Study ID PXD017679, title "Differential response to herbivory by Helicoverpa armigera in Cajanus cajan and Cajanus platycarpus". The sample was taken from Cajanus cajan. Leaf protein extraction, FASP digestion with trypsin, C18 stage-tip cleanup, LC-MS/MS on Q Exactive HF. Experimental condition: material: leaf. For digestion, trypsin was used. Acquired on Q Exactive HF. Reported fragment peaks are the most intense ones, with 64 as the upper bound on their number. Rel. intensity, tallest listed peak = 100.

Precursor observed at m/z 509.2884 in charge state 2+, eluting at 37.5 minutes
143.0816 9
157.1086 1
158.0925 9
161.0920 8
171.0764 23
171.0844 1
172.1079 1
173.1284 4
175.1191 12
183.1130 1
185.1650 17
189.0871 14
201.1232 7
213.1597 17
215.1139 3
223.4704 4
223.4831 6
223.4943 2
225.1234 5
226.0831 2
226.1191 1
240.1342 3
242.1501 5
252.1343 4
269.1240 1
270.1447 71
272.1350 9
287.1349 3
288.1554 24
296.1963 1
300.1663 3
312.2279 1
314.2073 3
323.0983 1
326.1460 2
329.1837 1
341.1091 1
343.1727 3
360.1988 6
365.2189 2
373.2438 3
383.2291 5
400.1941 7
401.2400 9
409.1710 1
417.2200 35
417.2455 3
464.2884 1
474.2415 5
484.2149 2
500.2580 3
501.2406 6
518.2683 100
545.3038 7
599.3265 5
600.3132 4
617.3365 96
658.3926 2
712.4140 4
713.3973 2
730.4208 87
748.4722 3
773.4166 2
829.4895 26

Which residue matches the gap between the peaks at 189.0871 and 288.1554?
A residue mass of 99.0684, that of valine (V), matches the observed gap of 99.0683.

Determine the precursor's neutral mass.
1016.562 Da, calculated as (m/z − 1.00728) × 2.

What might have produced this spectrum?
{"STVLVTGAGGR": 0.99}

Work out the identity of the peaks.
- 157.1086: y1-H2O
- 158.0925: y1-NH3
- 161.0920: a2
- 171.0764: b2-H2O
- 173.1284: internal-TV-CO
- 175.1191: y1
- 183.1130: internal-TV-H2O
- 185.1650: internal-VL-CO
- 189.0871: b2
- 201.1232: internal-TV
- 213.1597: internal-VL
- 215.1139: y2-NH3
- 270.1447: b3-H2O
- 272.1350: y3-NH3
- 287.1349: internal-TGAG
- 288.1554: b3
- 296.1963: internal-TVL-H2O
- 300.1663: y7-H2O++
- 312.2279: internal-VLV
- 314.2073: internal-TVL
- 329.1837: internal-VTGA
- 343.1727: y4-NH3
- 360.1988: y4
- 373.2438: a4
- 383.2291: b4-H2O
- 400.1941: y5-NH3
- 401.2400: b4
- 417.2200: y5
- 500.2580: y6-H2O
- 501.2406: y6-NH3
- 518.2683: y6
- 599.3265: y7-H2O
- 600.3132: y7-NH3
- 617.3365: y7
- 712.4140: y8-H2O
- 713.3973: y8-NH3
- 730.4208: y8
- 829.4895: y9

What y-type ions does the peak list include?
y1, y4, y5, y6, y7, y8 and y9.

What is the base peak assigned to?
The peak at m/z 518.2683 is y6: the last 6 residues (TGAGGR), charge 1+.

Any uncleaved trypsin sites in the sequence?
The peptide contains none.